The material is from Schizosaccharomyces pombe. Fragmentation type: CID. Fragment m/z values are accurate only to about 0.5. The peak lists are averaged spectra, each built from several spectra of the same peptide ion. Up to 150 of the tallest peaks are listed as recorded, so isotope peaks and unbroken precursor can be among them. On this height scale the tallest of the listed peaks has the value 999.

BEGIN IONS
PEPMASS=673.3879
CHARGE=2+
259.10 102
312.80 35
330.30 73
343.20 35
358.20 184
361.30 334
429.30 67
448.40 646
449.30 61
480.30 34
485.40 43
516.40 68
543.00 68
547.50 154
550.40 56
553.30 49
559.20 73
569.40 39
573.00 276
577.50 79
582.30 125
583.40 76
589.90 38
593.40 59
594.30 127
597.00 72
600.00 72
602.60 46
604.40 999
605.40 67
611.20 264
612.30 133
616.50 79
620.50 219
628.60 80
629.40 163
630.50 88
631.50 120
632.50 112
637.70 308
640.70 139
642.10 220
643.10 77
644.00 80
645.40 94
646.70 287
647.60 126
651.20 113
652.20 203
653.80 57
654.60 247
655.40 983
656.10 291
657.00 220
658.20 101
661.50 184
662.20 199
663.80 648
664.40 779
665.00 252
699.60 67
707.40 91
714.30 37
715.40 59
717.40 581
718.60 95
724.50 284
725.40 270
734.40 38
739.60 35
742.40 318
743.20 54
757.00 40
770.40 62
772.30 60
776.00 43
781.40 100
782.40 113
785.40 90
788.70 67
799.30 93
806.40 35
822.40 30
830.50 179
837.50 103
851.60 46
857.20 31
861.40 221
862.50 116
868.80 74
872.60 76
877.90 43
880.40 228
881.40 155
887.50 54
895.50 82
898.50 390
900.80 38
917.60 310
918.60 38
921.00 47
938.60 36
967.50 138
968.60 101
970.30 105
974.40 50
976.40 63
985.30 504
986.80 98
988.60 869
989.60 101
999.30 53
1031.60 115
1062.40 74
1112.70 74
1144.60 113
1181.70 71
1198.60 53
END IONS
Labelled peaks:
| m/z | ion |
|---|---|
| 361.30 | y3 |
| 448.40 | y4 |
| 604.40 | y6 |
| 717.40 | y7 |
| 830.50 | y8 |
| 917.60 | y9 |
| 988.60 | y10 |
| 1144.60 | y12 |
| 573.00 | y12²⁺ |
| 259.10 | b3 |
| 358.20 | b4 |
| 429.30 | b5 |
| 629.40 | b7 |
| 742.40 | b8 |
| 799.30 | b9 |
| 898.50 | b10 |
| 343.20 | y3-H2O |
| 781.40 | b9-H2O |
| 782.40 | b9-NH3 |
| 880.40 | b10-H2O |
| 967.50 | b11-H2O |
| 1181.70 | b13-H2O |
| 664.40 | precursor-H2O²⁺ |
| 449.30 | y4 13C |
| 605.40 | y6 13C |
| 630.50 | b7 13C |
| 718.60 | y7 13C |
| 881.40 | b10-H2O 13C |
| 918.60 | y9 13C |
| 968.60 | b11-H2O 13C |
| 989.60 | y10 13C |
Peptide: NSGVASILGVSTLK
Reliability: 0.99
Close rivals: none
Molecular formula: C58H104N16O20
Explained intensity: 42%
Backbone bonds with an ion: 10 of 13
From protein: Uncharacterized protein C211.03 (SPBC211.03c, Q9P7R8)
Position in protein: 41-54
Residues whose order the peaks leave open: N1-S2, T12-K14